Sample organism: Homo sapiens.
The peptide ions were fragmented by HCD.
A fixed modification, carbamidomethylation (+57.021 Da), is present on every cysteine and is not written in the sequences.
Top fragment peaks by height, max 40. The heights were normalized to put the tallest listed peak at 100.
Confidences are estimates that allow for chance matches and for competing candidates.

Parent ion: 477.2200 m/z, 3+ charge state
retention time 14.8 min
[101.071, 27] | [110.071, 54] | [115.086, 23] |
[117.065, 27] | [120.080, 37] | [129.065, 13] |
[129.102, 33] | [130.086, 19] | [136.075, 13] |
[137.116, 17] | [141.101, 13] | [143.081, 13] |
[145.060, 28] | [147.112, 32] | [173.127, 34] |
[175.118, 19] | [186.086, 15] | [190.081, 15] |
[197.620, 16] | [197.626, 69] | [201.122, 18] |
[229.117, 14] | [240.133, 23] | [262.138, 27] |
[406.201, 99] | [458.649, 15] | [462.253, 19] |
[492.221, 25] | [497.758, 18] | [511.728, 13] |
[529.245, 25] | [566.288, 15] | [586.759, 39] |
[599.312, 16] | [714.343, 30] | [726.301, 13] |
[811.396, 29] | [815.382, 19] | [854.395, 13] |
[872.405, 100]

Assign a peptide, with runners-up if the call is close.
* GSLDGQGSEHTVDK	99%

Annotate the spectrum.
147.112 is y1, 262.138 is y2, 462.253 is y4, 599.312 is y5, 815.382 is y7, 872.405 is y8, 529.245 is y10^2+, 586.759 is y11^2+, 145.060 is b2, 129.102 is y1-H2O, 130.086 is y1-NH3, 854.395 is y8-H2O, 492.221 is y9-NH3^2+, 240.133 is b3-H2O, 117.065 is a2, 173.127 is internal-SL-CO, 186.086 is internal-GQ, 201.122 is internal-SL, 229.117 is internal-LD, 101.071 is imm. Q, 110.071 is imm. H

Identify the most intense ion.
m/z 872.405 is identified as y8, representing the last 8 residues (GSEHTVDK), charge 1+.

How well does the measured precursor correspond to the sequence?
Calc. m/z 477.2233, error -6.9 ppm.

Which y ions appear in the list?
y1, y2, y4, y5, y7, y8, y10 and y11.

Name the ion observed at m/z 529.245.
m/z 529.245 is identified as y10^2+, representing the last 10 residues (GQGSEHTVDK), charge 2+.